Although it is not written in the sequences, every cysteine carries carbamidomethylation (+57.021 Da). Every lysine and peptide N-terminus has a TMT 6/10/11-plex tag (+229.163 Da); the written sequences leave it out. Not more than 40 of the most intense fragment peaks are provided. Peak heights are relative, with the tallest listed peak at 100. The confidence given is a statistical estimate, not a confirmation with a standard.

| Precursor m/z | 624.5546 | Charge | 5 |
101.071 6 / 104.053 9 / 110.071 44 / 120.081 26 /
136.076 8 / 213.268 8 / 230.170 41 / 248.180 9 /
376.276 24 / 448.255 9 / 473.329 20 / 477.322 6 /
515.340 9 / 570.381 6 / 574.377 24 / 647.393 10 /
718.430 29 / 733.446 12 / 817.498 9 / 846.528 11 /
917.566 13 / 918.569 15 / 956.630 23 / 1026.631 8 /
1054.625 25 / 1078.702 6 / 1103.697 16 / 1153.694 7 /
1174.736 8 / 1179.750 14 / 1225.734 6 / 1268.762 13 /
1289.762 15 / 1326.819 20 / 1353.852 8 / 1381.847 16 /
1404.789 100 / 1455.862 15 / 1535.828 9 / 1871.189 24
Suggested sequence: KQIQFADDMQEFTKFPTK, near certain, 99%
PTMs: only the fixed ones | Formula: C132[13C]16H232N28[15N]4O38S | Theoretical neutral mass: 3117.7344 Da | Share of listed intensity explained: 53% | Source protein: S-adenosylhomocysteine hydrolase-like protein 1 (AHCYL1, O43865) | Protein positions: 40-57 | Organism: Homo sapiens | Order taken from the database: K1-Q4, K14-F15
What each peak is:
ion	m/z
y1	376.276
y2	477.322
y3	574.377
y5	1078.702
y6	1179.750
y7	1326.819
y8	1455.862
b4	956.630
b5	1103.697
b6	1174.736
b7	1289.762
b8	1404.789
b9	1535.828
imm(Q)	101.071
imm(M)	104.053
imm(F)	120.081
tag ion	230.170

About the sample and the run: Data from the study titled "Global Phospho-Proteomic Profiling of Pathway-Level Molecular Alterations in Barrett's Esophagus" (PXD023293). The sample was prepared from Homo sapiens. Conditions of this sample: material: esophageal biopsy; multiplexed: Barrett's esophagus, paired adjacent normal and non-Barrett's control biopsies. Protease used: trypsin. Measured on Q Exactive HF-X. The peak lists were processed by MaxQuant, which moves fragments of known charge to their 1+ m/z.